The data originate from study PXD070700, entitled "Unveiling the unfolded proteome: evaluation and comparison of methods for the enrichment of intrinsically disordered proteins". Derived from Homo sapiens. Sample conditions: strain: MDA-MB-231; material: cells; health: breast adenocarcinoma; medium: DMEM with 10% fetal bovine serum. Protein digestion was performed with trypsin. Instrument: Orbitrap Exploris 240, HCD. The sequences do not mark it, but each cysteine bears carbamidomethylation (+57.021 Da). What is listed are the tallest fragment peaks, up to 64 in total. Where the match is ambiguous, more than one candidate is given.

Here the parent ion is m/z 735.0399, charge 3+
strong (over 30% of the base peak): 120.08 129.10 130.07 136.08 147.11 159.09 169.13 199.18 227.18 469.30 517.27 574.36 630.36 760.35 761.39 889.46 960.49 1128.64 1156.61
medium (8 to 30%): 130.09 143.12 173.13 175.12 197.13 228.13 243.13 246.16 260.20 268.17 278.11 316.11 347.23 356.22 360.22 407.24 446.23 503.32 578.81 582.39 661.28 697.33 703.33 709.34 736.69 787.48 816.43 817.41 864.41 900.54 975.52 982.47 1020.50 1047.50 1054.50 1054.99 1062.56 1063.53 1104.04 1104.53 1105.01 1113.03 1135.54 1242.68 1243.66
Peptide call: CLCNLVLSSPVAQMLAAEAR
Confidence in the match: 99%
Modified residues: only the fixed ones | Molecular formula: C92H159N27O29S3 | Monoisotopic mass: 2202.0959 Da | From protein: Chaperone Ric-8A (RIC8A, Q9NPQ8) | Protein positions: 120-139 | Taxon: Homo sapiens | Observed mass: 2202.098 Da
Labelled peaks:
y1	175.12
y2	246.16
internal PVA	268.17
y4	446.23
y5	517.27
y11++	578.81
y6	630.36
b5	661.28
b6	760.35
y7	761.39
y8	889.46
y9	960.49
b9	1047.50
y11	1156.61
y12	1243.66
Likely interfering peptide: LGVHPLSCHGWVLGEHGDSSVPVWSGMNVAGVSLK (5+), giving y1 147.11, y2 260.20, y3 347.23, b4 407.24, y5 503.32, y6 574.36, y11 1062.56